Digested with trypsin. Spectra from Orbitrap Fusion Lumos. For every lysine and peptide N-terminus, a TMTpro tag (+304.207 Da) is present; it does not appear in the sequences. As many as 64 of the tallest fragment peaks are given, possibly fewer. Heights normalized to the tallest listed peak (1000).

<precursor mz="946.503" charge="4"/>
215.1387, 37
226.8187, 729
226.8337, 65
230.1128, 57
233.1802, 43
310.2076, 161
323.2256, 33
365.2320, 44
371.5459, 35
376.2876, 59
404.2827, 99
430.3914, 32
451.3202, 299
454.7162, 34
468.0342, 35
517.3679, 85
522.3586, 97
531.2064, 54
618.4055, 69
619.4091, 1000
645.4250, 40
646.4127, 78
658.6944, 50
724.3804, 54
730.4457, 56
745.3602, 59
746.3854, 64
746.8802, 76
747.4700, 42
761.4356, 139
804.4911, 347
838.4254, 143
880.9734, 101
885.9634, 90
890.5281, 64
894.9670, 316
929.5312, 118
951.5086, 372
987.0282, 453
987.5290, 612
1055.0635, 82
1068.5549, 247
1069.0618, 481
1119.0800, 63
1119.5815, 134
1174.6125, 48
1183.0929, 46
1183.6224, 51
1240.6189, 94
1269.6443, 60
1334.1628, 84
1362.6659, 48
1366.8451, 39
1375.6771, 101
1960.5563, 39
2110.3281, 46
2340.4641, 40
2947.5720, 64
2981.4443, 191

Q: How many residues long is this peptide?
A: Length: 30 residues.

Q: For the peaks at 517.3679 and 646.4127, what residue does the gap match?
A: Delta = 129.0448; match: glutamate (E) (residue mass 129.0426).

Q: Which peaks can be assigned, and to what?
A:
451.3202: y1
522.3586: y2
619.4091: y3
310.2076: y3++
747.4700: y4
804.4911: y5
404.2827: b1
517.3679: b2
646.4127: b3
761.4356: b4
746.3854: b11++
838.4254: b13++
894.9670: b14++
951.5086: b15++
987.0282: b16++
1068.5549: b17++
1119.0800: b18++
1183.0929: b19++
1240.6189: b20++
730.4457: y4-NH3
885.9634: b14-H2O++
1174.6125: b19-NH3++
1375.6771: b23-NH3++
376.2876: a1
618.4055: a3
215.1387: int. TL
230.1128: int. TQ
746.8802: b11++ iso1
987.5290: b16++ iso1
1069.0618: b17++ iso1
1119.5815: b18++ iso1

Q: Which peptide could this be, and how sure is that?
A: VLEN[Deamidated]AEGDRTTPSIIAYTQDGETLVGQPAK (0.99)

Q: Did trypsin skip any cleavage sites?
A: Yes: after R9 (1 in all).